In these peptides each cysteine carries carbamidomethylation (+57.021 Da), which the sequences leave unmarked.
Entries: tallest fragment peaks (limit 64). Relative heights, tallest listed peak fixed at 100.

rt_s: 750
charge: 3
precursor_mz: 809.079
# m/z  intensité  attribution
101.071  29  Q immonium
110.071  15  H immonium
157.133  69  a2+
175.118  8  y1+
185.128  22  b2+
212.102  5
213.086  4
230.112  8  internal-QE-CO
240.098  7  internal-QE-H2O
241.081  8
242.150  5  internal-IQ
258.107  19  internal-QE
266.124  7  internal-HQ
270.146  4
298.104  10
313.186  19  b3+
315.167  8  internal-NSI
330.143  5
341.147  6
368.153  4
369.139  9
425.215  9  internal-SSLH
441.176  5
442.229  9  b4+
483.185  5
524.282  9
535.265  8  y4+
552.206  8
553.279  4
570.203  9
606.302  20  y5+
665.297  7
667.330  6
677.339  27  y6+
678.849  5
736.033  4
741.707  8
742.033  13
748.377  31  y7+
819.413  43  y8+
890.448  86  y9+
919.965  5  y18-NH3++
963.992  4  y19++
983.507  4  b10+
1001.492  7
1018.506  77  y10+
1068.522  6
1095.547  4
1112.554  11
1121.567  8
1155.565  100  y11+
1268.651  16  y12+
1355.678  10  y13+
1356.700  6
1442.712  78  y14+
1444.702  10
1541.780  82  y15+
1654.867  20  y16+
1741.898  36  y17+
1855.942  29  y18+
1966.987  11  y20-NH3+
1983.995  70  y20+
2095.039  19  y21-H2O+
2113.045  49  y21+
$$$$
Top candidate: AIQEGANSIVSSLHQAAAAACLSR, probability 99%
PTMs: only the fixed ones
Share of listed intensity explained: 85%
Backbone bonds with an ion: 20 of 23
Residues the ladder does not order: A1-I2, C21-S23

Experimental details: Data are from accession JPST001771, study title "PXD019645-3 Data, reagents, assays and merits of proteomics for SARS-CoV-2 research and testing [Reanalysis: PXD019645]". Recorded for this sample: material: cells. Cleaved with trypsin. The spectra were recorded on Orbitrap Fusion Lumos.